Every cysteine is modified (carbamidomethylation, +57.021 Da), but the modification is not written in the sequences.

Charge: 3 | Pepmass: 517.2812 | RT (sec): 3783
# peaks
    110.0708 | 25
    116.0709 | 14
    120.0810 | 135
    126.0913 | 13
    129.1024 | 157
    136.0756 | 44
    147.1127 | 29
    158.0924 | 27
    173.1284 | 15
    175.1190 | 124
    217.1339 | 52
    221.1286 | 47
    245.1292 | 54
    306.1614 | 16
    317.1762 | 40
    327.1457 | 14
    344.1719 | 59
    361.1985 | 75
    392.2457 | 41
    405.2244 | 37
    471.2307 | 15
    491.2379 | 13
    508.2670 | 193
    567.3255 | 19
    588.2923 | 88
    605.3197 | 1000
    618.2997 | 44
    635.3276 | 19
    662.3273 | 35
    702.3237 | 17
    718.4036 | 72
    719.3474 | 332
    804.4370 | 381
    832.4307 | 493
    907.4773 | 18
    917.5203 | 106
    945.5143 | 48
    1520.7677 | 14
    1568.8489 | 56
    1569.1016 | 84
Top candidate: TFRQEGLLPFWR 0.50 or TFRQEGILPFWR 0.50
Mass alone cannot separate the I and L versions.
Precursor neutral mass: 1548.822 Da
Matched peaks (best match): 120.0810 imm(F); 158.0924 y1-NH3+; 175.1190 y1+; 217.1339 int(PF-CO); 221.1286 a2+; 245.1292 int(PF); 344.1719 y2-NH3+; 361.1985 y2+; 405.2244 b3+; 471.2307 int(RQEG); 491.2379 y3-NH3+; 508.2670 y3+; 588.2923 y4-NH3+; 605.3197 y4+; 662.3273 b5+; 702.3237 b6-NH3+; 718.4036 y5+; 719.3474 b6+; 804.4370 a7+; 832.4307 b7+; 917.5203 a8+; 945.5143 b8+

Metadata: Source organism: Schistosoma mansoni. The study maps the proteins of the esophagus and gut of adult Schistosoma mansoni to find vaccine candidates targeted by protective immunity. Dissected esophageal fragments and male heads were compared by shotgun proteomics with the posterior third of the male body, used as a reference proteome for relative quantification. The peptides result from digestion with trypsin.